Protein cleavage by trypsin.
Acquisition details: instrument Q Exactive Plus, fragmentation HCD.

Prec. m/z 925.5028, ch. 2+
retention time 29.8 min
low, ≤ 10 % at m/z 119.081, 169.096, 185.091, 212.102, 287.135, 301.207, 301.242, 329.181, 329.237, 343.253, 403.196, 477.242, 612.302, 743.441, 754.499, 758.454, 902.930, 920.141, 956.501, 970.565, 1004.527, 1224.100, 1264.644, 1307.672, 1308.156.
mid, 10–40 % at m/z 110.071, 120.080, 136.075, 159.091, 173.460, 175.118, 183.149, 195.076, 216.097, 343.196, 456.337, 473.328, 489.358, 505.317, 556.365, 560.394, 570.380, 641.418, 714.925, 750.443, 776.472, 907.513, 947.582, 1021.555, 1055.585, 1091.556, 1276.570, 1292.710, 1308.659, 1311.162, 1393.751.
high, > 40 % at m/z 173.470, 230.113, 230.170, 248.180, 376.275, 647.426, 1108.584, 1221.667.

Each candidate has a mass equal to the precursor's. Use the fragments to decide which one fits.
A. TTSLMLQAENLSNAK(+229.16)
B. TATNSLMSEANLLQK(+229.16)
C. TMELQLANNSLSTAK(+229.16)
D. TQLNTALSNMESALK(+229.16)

Option D.

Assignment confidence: high, 90%
Fragment assignments: y8 (1108.58) | cleaved tag (230.17) | y1 (376.28) | b2 (230.11) | y9 (1221.67) | y4 (647.43) | y7 (1021.56) | y6 (907.51) | y5 (776.47) | y2 (489.36) | y10 (1292.71) | y3 (560.39) | int. NT (216.10) | b3 (343.20) | y11 (1393.75) | y8-NH3 (1091.56) | b2-H2O (212.10) | int. NTA (287.14) | y5-H2O (758.45) | b6-NH3 (612.30) | int. LNT (329.18) | y7-NH3 (1004.53)